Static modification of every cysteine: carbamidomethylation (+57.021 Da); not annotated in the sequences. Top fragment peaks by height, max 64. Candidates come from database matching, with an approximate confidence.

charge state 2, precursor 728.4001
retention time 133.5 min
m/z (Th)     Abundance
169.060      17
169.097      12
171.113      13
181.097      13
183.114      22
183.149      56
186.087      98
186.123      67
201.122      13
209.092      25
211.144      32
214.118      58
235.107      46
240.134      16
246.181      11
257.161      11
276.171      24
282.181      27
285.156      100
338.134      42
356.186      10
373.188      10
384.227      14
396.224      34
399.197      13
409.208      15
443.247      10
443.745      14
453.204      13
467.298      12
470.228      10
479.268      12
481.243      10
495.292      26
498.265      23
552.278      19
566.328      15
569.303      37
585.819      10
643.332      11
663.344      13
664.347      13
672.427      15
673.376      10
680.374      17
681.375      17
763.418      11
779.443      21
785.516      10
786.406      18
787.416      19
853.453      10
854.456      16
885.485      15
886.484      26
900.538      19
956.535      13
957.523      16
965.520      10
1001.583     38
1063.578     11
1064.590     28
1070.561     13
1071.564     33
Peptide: EPEVTDLAELLVK
Estimated confidence: 90%
Modified residues: none; Formula: C65H110N14O23; Calculated mass: 1454.7868 Da; Bond coverage: 5 of 12; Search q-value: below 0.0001; Protein: UDP-N-acetylglucosamine 1-carboxyvinyltransferase (murA, Q1LIA4); Location: 188-200; Residues the ladder does not order: E1-V4, A8-L11, V12-K13
Peak assignments: b2-H2O at 209.092, y2 at 246.181, b3-H2O at 338.134, y6 at 672.427, y7 at 785.516, y8 at 900.538, y9 at 1001.583

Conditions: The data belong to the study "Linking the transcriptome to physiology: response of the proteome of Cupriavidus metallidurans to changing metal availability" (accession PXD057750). Taxonomy: Cupriavidus metallidurans CH34. Recorded for this sample: medium: Tris-buffered mineral salt medium with sodium gluconate. Proteins were cut into peptides with trypsin. Data were collected with HCD fragmentation on Orbitrap Exploris 480.